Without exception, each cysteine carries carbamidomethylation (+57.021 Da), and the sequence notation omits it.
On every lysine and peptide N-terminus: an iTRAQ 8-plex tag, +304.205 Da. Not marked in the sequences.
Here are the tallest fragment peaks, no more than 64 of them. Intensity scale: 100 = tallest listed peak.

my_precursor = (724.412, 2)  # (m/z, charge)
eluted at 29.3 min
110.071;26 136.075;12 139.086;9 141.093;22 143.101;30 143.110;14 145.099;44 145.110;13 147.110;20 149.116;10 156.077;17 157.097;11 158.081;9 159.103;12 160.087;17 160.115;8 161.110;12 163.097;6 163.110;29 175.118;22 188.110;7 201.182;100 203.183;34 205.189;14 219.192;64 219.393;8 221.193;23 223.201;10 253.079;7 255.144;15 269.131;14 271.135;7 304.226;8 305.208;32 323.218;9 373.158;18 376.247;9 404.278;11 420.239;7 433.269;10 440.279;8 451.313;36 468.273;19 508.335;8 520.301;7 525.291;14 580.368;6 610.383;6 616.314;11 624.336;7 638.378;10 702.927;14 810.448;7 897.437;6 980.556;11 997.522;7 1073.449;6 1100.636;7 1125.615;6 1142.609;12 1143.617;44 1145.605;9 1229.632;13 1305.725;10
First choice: YGLTEEK, probability 0.90
Mods: only the fixed ones; Calculated monoisotopic mass: 1446.8180 Da; Matched intensity: 13%; Backbone bonds with an ion: 5 of 6; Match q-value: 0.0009; Order not shown by the fragments: T4-E5
Fragment ions:
136.075	immonium Y
440.279	a1+
451.313	y1+
468.273	b1+
525.291	b2+
580.368	y2+
610.383	a3+
638.378	b3+
810.448	y4+
980.556	y6+
997.522	b6+

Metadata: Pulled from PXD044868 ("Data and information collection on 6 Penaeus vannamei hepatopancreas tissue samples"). Source organism: Penaeus vannamei. The sample: material: hepatopancreas; treatment: white spot syndrome virus infection; time: 12 h post infection. Proteins were subjected to digestion with trypsin. Mass spectrometer used: Q Exactive HF.